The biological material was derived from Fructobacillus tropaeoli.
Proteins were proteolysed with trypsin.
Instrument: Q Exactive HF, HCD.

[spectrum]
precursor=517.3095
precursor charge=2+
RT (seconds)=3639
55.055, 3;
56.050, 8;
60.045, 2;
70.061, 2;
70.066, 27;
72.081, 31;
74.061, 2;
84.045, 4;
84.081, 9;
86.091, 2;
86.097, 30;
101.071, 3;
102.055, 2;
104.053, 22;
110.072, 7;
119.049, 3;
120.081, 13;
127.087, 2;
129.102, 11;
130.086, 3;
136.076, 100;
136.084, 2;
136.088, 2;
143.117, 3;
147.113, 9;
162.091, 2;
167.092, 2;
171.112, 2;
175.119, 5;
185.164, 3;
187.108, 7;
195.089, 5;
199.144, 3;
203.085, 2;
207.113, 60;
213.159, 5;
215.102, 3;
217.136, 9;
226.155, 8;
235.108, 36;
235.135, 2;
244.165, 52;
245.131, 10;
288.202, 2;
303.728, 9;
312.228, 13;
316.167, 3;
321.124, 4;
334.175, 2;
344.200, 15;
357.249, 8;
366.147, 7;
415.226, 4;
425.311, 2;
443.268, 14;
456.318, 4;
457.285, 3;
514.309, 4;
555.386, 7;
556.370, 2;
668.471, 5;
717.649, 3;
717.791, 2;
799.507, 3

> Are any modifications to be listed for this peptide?
No modification to report.

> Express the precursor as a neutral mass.
The calculation (m/z − 1.00728) × 2 returns 1032.604 Da.

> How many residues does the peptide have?
Number of residues: 9.

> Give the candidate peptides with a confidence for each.
YAMLVVIPK (firm, 99%)

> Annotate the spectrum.
imm. Y at 136.076; a2 at 207.113; y2 at 244.165; b2 at 235.108; imm. V at 72.081; imm. L/I at 86.097; imm. P at 70.066; imm. M at 104.053; internal MLV at 344.200; internal MLVV at 443.268; internal LVV at 312.228; y1-H2O at 129.102; internal ML at 245.131; internal ML-CO at 217.136; imm. K-NH3 at 84.081; y1 at 147.113; y3 at 357.249; y2-H2O at 226.155; b3 at 366.147; y5 at 555.386; y6 at 668.471; internal LV at 213.159; y4 at 456.318; internal VV at 199.144; y1-NH3 at 130.086; internal AML at 316.167; internal LV-CO at 185.164; y7 at 799.507; internal LVVI at 425.311; internal AM at 203.085

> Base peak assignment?
The ion at m/z 136.076 is imm. Y, corresponding to the immonium ion of tyrosine.